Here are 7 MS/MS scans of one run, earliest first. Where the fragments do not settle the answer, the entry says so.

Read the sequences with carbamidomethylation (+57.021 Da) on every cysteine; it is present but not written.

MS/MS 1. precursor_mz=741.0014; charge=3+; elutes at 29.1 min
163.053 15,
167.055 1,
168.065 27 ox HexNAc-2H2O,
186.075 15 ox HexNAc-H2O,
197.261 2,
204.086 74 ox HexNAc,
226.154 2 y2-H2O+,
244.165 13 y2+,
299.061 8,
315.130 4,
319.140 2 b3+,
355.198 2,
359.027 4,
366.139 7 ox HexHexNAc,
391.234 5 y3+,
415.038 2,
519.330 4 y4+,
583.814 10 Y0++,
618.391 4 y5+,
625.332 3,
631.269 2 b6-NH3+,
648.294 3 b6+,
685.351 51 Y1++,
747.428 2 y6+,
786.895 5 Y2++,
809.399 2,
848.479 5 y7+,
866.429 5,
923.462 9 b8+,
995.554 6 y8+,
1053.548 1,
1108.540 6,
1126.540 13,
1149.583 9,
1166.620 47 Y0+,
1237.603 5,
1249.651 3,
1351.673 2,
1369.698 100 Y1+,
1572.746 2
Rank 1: GN(+1054.37)FTEVKFPK (confidence 90%)
Mods: an N-glycan of composition HexNAc2Hex4 on N2; Precursor error: -0.4 ppm

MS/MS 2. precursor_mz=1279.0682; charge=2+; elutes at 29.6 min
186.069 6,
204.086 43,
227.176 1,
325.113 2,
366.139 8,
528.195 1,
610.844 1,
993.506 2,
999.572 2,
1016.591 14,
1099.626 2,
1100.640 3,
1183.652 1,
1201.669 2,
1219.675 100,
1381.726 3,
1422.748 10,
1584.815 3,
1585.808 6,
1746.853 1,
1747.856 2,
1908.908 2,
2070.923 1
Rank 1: none found

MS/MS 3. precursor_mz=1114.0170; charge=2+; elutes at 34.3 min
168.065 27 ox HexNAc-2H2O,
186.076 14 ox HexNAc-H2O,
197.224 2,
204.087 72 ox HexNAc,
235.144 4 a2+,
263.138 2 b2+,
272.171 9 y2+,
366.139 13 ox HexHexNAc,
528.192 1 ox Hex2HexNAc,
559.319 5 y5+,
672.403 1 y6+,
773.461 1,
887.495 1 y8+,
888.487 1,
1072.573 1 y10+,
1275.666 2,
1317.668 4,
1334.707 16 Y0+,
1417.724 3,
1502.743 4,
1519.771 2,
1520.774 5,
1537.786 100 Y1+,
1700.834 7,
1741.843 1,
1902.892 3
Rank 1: YVAN(+892.32)NTLSSIPR (confidence 90%)
Mods: an N-glycan of composition HexNAc2Hex3 on N4; Precursor error: +1.4 ppm

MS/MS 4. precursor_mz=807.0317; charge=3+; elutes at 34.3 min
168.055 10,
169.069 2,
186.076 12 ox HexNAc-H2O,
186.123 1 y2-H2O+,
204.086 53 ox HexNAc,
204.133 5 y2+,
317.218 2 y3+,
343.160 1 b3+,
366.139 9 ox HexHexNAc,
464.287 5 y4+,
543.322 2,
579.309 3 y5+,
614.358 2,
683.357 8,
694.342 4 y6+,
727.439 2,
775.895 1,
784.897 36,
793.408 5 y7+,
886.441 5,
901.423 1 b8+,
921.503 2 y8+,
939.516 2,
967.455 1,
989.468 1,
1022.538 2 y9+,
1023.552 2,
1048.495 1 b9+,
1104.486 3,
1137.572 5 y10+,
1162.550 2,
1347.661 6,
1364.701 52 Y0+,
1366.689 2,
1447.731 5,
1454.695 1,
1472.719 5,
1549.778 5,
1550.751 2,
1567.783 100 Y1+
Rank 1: LN(+1054.37)DTKVDDFLGK (confidence 90%)
Mods: an N-glycan of composition HexNAc2Hex4 on N2; Precursor error: +2.0 ppm

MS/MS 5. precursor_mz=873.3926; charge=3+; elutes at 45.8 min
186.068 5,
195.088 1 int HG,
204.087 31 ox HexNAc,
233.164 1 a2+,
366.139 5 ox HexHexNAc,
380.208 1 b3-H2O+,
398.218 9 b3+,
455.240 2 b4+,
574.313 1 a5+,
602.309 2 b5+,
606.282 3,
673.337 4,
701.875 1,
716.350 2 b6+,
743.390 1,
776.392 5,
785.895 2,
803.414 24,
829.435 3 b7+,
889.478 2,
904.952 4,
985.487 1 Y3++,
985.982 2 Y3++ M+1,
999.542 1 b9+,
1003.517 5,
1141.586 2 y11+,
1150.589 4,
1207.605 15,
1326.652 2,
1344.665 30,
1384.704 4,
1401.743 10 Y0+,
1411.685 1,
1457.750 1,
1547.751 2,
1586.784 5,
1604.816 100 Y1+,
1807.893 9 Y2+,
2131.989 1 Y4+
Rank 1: FIHGFNLGLGGN(+1216.42)R (confidence 90%)
Mods: an N-glycan of composition HexNAc2Hex5 on N12; Precursor error: +0.7 ppm

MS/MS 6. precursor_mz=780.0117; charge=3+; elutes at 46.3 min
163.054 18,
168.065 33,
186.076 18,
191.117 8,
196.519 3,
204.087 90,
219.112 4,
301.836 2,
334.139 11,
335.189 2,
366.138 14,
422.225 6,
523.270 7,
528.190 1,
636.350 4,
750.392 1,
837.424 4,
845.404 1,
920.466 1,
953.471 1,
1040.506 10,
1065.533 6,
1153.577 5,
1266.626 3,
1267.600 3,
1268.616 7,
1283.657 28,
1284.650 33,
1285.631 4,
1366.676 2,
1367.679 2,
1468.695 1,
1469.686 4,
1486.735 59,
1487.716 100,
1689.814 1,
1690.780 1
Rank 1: unidentified

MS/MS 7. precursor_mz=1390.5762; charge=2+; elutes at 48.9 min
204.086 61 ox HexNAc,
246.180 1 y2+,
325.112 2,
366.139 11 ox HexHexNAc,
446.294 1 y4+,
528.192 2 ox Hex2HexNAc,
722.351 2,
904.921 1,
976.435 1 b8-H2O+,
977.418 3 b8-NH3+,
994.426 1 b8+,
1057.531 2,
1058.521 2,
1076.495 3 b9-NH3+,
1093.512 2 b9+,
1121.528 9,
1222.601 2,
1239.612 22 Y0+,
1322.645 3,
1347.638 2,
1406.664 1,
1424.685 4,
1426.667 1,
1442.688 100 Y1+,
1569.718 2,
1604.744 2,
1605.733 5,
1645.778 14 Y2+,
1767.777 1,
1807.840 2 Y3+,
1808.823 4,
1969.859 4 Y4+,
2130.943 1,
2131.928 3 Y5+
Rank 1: WGYSN(+1540.53)WTVVK (confidence 90%)
Mods: an N-glycan of composition HexNAc2Hex7 on N5; Precursor error: +0.3 ppm

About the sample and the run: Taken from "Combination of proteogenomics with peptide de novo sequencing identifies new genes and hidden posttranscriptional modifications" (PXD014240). Species sampled: Sordaria macrospora. The sample: strain: R19027 (wild type); genotype: wild type; genome: PRJNA391581; material: mycelium; time: 7 days; medium: BMM liquid medium; method: trypsin digestion, pH 8. For digestion, trypsin was used.